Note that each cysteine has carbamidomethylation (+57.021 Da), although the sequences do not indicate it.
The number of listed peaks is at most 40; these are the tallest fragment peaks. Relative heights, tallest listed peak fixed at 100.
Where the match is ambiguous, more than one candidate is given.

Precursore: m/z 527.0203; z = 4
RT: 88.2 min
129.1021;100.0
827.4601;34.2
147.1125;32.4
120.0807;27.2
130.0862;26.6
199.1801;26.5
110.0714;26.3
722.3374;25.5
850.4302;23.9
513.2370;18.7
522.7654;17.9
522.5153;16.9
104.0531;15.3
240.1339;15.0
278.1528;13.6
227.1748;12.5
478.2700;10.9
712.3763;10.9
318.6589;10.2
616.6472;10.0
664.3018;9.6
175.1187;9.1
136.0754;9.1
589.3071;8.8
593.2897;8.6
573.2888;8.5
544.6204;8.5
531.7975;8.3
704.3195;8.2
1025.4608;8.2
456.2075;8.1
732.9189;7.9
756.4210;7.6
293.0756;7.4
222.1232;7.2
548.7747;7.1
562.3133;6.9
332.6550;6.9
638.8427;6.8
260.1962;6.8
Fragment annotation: 147.11 = y1+, 278.15 = y2+, 478.27 = y4+, 593.29 = y5+, 722.34 = y6+, 850.43 = y7+, 531.80 = y9++, 589.31 = y10++, 638.84 = y11++, 712.38 = y12++, 544.62 = y14+++, 616.65 = y16+++, 129.10 = y1-H2O+, 130.09 = y1-NH3+, 704.32 = y6-H2O+, 240.13 = b2-H2O+, 456.21 = b4-H2O+, 664.30 = b6-H2O+, 332.66 = b6-H2O++, 1025.46 = b9-H2O+, 513.24 = b9-H2O++, 522.52 = parent-H2O++++, 522.77 = parent-NH3++++, 104.05 = imm(M), 110.07 = imm(H), 120.08 = imm(F)
Shortlist:
1. EKTDAHFVDVIKEDSLMK	99%
Formula: C92H149N23O31S; Monoisotopic mass: 2104.0511 Da; Error: +0.5 ppm; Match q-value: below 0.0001; Precursor neutral mass: 2104.052 Da

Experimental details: Species listed for the study: Mus musculus and Rattus norvegicus. Sample details: material: brain membrane fraction; treatment: none (input membranes); method: Q Exactive HF-X, HCD top25. Protease: trypsin. Ions fragmented via HCD.